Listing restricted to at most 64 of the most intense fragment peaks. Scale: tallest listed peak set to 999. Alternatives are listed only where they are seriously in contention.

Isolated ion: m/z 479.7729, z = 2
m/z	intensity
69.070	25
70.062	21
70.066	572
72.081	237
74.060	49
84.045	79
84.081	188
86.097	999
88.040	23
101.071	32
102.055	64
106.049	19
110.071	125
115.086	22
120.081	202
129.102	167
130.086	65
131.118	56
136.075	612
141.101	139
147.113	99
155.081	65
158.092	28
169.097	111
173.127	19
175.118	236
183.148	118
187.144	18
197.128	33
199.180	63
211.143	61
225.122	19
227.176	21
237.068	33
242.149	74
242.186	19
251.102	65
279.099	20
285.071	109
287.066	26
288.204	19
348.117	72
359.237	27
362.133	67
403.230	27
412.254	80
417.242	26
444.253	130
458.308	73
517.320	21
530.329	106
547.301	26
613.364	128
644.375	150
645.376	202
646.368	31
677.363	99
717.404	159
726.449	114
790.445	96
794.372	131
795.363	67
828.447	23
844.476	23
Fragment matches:
* 86.097 = immonium L/I
* 70.066 = immonium P
* 175.118 = y1+
* 141.101 = a2+
* 444.253 = y7++
* 613.364 = y5-CH4SO+
* 726.449 = y6-CH4SO+
* 169.097 = b2+
* 530.329 = y4+
* 677.363 = y5+
* 790.445 = y6+
* 412.254 = y7-CH4SO++
* 84.045 = immonium E-H2O
* 102.055 = immonium E
* 158.092 = y1-NH3+
* 417.242 = y3+
Likeliest peptide: APLM[+15.9949]ILER 0.99
Mods: oxidation on M4
Elemental formula: C42H75N11O12S
Theoretical neutral mass: 957.5317 Da
Mass error: -0.5 ppm
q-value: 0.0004
From protein: Methylenetetrahydrofolate reductase 2 (MET13, P53128)
Location: 289-296
Organism: Saccharomyces cerevisiae

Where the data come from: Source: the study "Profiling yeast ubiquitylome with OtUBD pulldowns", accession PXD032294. Sampled organism(s): Saccharomyces cerevisiae. Conditions of this sample: material: whole cell lysate, affinity pulldown eluate; medium: YPD; time: mid-exponential phase. The digesting enzyme was trypsin. Note that the instrument was Q Exactive.